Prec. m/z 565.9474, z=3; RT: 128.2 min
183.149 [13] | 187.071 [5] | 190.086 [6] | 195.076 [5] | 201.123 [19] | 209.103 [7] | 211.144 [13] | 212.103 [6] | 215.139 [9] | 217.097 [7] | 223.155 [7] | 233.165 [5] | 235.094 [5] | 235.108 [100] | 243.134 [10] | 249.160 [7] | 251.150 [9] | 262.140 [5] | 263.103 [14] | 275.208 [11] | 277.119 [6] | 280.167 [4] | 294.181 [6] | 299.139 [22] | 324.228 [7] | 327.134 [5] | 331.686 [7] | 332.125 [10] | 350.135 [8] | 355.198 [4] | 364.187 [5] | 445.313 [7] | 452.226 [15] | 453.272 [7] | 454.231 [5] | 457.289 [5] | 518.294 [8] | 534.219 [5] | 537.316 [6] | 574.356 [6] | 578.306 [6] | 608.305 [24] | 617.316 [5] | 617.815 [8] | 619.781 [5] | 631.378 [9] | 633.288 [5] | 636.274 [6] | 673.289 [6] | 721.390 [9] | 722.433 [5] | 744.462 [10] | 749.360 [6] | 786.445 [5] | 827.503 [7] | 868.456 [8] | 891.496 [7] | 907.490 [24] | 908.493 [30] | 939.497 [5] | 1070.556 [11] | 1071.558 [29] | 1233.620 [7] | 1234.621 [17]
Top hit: DFSIYYGEFEAVKK (confidence 0.99)
PTMs: none | Chemical formula: C81H114N16O24 | Mass error: +0.7 ppm | Matched intensity: 35% | Backbone bonds with an ion: 8 of 13 | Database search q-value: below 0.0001 | Precursor neutral mass: 1694.820 Da
Annotation: a2 235.108 | b2 263.103 | y2 275.208 | b3-H2O 332.125 | b3 350.135 | SIY internal 364.187 | y4 445.313 | y5 574.356 | y10-H2O²⁺ 608.305 | y10²⁺ 617.316 | y8 907.490 | y9 1070.556 | y10 1233.620

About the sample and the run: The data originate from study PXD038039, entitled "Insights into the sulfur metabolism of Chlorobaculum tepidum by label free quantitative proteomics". The biological source of the sample is Chlorobaculum tepidum TLS. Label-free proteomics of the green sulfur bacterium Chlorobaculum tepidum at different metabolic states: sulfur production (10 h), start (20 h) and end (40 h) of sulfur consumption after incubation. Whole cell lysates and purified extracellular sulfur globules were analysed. Sample conditions: material: whole cell lysate; time: 20 hours post incubation. The peptides come from proteins digested with trypsin. Fragmentation: HCD.